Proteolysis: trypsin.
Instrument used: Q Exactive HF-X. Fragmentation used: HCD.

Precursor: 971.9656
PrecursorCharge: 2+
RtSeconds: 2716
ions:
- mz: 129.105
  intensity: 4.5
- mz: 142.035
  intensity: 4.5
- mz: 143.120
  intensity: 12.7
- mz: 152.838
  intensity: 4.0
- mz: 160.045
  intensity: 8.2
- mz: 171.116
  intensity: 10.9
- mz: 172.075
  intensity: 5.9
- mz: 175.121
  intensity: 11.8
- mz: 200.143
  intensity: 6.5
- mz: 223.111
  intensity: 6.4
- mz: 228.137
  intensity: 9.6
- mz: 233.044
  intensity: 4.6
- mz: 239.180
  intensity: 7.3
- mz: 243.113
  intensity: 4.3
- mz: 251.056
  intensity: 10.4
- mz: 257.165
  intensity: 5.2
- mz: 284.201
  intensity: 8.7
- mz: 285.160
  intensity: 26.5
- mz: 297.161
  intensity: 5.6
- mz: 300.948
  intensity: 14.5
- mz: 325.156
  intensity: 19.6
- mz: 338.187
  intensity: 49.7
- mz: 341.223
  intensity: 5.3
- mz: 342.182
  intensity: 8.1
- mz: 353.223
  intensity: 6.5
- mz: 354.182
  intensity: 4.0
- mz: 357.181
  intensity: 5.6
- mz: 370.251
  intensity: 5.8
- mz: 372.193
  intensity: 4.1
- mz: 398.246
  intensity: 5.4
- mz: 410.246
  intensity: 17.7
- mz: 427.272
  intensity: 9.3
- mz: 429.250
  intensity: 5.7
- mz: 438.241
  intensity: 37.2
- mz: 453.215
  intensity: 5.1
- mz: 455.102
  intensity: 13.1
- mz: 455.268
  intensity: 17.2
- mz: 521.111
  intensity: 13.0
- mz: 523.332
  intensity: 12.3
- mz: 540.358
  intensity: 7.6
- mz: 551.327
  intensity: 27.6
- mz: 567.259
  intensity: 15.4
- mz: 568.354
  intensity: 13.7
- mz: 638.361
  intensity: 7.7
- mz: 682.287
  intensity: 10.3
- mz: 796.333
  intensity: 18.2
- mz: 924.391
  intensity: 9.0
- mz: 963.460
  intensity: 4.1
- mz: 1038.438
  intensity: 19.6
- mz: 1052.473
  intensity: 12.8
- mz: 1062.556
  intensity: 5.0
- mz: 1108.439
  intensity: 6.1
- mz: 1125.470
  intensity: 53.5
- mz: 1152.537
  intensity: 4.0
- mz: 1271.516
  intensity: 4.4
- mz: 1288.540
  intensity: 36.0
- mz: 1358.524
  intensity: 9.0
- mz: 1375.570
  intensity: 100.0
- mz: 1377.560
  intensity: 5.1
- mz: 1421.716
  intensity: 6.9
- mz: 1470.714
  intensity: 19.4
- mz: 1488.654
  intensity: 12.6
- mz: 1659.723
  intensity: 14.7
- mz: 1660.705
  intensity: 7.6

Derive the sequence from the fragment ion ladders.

The uncharged mass of the precursor at m/z 971.9656 (2+) is 1941.917 Da.

With water plus a proton (19.018) as the starting point, the y ladder from the C-terminus reads:
y1 175.121: +156.103 = R
y2 338.187: +163.066 = Y
y3 453.215: +115.028 = D
y4 567.259: +114.044 = N
y5 682.287: +115.028 = D
y6 796.333: +114.046 = N
y7 924.391: +128.058 = Q
y8 1038.438: +114.047 = N
y9 1125.470: +87.032 = S
y10 1288.540: +163.070 = Y
y11 1375.570: +87.030 = S
y12 1488.654: +113.084 = L/I
y14 1659.723: +171.069 = possibly G + N (order not shown)
MH+ - last y ion: 283.20 = a gap (residues unknown)

b series from the N-terminal end, starting value H+ (1.007):
b2 171.116: +170.109 = possibly A + V, or G + L/I (order not shown)
b3 284.201: +113.085 = L/I
b4 341.223: +57.022 = G
b5 455.268: +114.045 = N
b6 568.354: +113.086 = L/I

These singly charged ions give only part of the sequence: <gap 170.109>LGNLSYSNQNDNDYR. Read L as L or I.

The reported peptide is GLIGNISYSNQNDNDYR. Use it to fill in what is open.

GL weighs 170.106, for the gap of 170.109.
Whole peptide: calculated 1941.882 Da, measured 1941.917.

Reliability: high
Ion assignments: 1375.570 = y11+, 1125.470 = y9+, 338.187 = y2+, 438.241 = b5-NH3+, 1288.540 = y10+, 551.327 = b6-NH3+, 285.160 = int IGN, 1038.438 = y8+, 796.333 = y6+, 455.268 = b5+, 567.259 = y4+, 1659.723 = y14+, 568.354 = b6+, 143.120 = a2+, 1488.654 = y12+, 175.121 = y1+, 171.116 = b2+, 682.287 = y5+, 228.137 = int NI, 427.272 = a5+, 924.391 = y7+, 284.201 = b3+, 638.361 = b7-NH3+, 540.358 = a6+, 200.143 = int NI-CO, 1108.439 = y9-NH3+, 172.075 = int GN, 398.246 = int LIGN, 341.223 = b4+, 453.215 = y3+, 1271.516 = y10-NH3+, 243.113 = int NQ, 372.193 = int GNIS